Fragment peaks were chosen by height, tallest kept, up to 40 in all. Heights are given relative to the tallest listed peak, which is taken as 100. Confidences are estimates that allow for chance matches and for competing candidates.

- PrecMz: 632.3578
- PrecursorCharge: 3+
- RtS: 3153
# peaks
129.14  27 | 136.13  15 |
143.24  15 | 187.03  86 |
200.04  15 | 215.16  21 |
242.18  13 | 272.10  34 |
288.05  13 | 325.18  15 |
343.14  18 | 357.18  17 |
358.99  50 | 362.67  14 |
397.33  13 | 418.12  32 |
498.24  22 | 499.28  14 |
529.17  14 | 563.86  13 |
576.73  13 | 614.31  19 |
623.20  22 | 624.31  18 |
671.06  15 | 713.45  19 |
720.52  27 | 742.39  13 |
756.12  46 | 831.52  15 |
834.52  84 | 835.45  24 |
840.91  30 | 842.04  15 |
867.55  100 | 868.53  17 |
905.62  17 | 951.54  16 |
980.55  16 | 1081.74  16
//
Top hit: TLGIAVSTATIPGSKPEPR
Reliability: very high
Calculated monoisotopic mass: 1894.0524 Da
Bond coverage: 10 of 18
Source protein: Dihydroxyacetone kinase (Glycerone kinase) (dhaK, A0A2N9AWM6)
Taxon: Methylorubrum extorquens
Measured neutral mass: 1894.052 Da
Interpreted peaks: 867.55 y8 | 187.03 a2 | 756.12 y15(2+) | 272.10 y2 or b3 | 840.91 y17(2+) | 720.52 y14(2+) | 498.24 y4 | 215.16 b2 | 713.45 y6 | 614.31 a7 | 868.53 y8 iso1 | 357.18 y6(2+) or a4 | 1081.74 y10 | 980.55 y9 | 671.06 y13(2+) | 576.73 y11(2+)

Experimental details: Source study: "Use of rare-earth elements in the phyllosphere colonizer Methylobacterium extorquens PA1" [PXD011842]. Species of origin: Methylorubrum extorquens PA1. The sample: strain: PA1; material: bacterial cells. Digestion was done with trypsin. Which instrument and fragmentation? Orbitrap Fusion and HCD. Fragment m/z values are accurate only to about 0.5.